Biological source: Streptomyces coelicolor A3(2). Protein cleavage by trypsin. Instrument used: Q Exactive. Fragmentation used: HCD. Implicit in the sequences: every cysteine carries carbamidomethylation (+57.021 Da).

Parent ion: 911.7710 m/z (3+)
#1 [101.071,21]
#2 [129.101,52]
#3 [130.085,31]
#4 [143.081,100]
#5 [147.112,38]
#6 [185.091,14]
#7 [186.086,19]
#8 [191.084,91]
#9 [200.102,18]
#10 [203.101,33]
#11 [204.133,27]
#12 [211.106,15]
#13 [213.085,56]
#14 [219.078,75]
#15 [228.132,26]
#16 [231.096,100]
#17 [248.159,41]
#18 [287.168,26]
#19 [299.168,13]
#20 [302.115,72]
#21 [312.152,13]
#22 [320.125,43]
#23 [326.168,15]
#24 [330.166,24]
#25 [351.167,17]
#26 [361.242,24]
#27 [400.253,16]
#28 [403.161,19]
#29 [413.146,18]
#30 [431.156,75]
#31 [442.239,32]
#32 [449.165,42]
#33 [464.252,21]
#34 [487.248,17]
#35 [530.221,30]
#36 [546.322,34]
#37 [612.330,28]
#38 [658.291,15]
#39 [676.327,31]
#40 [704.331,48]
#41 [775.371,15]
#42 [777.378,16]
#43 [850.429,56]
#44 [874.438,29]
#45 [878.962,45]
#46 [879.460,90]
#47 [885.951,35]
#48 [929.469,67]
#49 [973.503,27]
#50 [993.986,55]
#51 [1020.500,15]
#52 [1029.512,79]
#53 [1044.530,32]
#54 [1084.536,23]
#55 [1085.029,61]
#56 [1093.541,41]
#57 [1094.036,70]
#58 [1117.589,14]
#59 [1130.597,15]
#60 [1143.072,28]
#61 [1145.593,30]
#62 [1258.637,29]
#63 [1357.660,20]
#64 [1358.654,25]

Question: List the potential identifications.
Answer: SMTEVQAESAGNAAQQAEREVGQLTK (0.99)

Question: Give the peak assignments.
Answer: 231.10 is internal TE, 143.08 is internal AA, 191.08 is a2, 1029.51 is y20++, 431.16 is b4-H2O, 219.08 is b2, 302.12 is b3-H2O, 1094.04 is y21++ M+1, 929.47 is y18++, 1085.03 is y21-NH3++, 213.09 is internal TE-H2O, 850.43 is y16++, 993.99 is y19++, 129.10 is y1-H2O, 320.13 is b3, 449.17 is b4, 1093.54 is y21++, 248.16 is y2, 147.11 is y1, 885.95 is y17++, 546.32 is y5, 203.10 is internal TE-CO, 130.09 is y1-NH3, 530.22 is b5-H2O, 1143.07 is y22++, 228.13 is internal VQ, 330.17 is internal TEV, 361.24 is y3, 1084.54 is y21-H2O++, 101.07 is imm. Q, 186.09 is internal NA, 200.10 is internal QA, 658.29 is b6-H2O, 1130.60 is y10, 1020.50 is y20-H2O++, 312.15 is internal TEV-H2O, 299.17 is internal VQA
Likely also present: GRLDFDAVVATPDLM[Oxidation]GK (2+, m/z 910.96): 204.13 is y2, 351.17 is y3, 442.24 is b4, 464.25 is y4, 676.33 is y6, 704.33 is b6, 775.37 is b7, 777.38 is y7, 874.44 is b8, 973.50 is b9, 1117.59 is y11, 1145.59 is b11, 1357.66 is b13